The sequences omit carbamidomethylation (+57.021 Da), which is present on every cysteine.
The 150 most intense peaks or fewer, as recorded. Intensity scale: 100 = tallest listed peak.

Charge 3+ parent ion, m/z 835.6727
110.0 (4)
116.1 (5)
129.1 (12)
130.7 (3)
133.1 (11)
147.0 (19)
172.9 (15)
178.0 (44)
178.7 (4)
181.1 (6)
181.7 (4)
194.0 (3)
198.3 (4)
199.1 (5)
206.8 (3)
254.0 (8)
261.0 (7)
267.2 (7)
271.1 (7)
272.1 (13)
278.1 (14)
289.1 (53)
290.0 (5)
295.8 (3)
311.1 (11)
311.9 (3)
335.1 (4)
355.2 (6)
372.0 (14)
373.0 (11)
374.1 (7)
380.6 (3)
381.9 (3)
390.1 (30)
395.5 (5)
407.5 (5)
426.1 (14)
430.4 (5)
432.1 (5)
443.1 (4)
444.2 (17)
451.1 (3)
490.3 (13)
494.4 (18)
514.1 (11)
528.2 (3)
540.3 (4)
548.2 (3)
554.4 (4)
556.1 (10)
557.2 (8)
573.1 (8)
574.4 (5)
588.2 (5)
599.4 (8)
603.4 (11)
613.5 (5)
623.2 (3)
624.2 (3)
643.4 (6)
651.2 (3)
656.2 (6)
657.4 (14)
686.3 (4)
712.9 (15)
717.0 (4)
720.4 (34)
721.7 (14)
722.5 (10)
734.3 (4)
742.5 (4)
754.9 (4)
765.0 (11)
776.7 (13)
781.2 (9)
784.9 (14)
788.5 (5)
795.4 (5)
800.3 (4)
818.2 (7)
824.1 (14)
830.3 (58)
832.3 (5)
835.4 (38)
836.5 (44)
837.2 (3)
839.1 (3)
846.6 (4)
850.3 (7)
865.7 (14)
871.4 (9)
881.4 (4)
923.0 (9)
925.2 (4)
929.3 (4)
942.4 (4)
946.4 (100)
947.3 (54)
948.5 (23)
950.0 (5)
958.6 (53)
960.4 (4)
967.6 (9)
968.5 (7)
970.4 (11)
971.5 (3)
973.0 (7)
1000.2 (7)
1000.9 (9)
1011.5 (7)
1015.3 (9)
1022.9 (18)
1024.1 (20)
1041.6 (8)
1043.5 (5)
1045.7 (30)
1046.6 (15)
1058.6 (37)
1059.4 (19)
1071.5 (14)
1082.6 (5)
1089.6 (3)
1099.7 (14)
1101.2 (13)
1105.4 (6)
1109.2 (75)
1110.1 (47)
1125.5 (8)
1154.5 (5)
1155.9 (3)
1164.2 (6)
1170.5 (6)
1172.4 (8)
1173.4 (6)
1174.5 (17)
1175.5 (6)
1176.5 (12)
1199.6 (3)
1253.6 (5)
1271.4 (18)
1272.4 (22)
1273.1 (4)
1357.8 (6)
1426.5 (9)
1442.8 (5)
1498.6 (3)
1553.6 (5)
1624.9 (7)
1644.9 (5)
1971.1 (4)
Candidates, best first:
1) CQTAEADSESDHEVPEPESEMK, probability 0.99
Monoisotopic mass: 2503.9955 Da
Explained intensity: 41%
From protein: Condensin complex subunit 3 (NCAPG, Q9BPX3)
Residues: 966-987
Protein's organism: Homo sapiens
Observed mass: 2503.996 Da
Fragment annotation: 110.0 [imm H]; 129.1 [y1-18]; 133.1 [a1]; 147.0 [y1]; 271.1 [b2-18]; 272.1 [b2-17]; 278.1 [y2]; 289.1 [b2]; 372.0 [b3-18]; 390.1 [b3]; 444.2 [b4-17]; 494.4 [y4]; 623.2 [y5]; 656.2 [y11^2+]; 657.4 [b12-18^2+]; 720.4 [y6]; 832.3 [y7-17]; 865.7 [y15^2+]; 923.0 [y16^2+]; 946.4 [y8]; 947.3 [y8 13C]; 958.6 [y17^2+]; 1022.9 [y18^2+]; 1045.7 [y9]; 1046.6 [y9 13C]; 1058.6 [y19^2+]; 1109.2 [y20^2+]; 1174.5 [y10]; 1175.5 [y10 13C]; 1176.5 [b11-18]; 1426.5 [y12]

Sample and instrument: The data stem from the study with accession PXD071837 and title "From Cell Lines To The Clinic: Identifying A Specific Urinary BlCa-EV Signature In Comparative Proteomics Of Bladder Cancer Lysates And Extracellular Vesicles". Species sampled: Homo sapiens. Cleaved with trypsin. Fragmentation was carried out by HCD, with Orbitrap Eclipse as the instrument. Expect fragment mass errors of up to 0.5 m/z.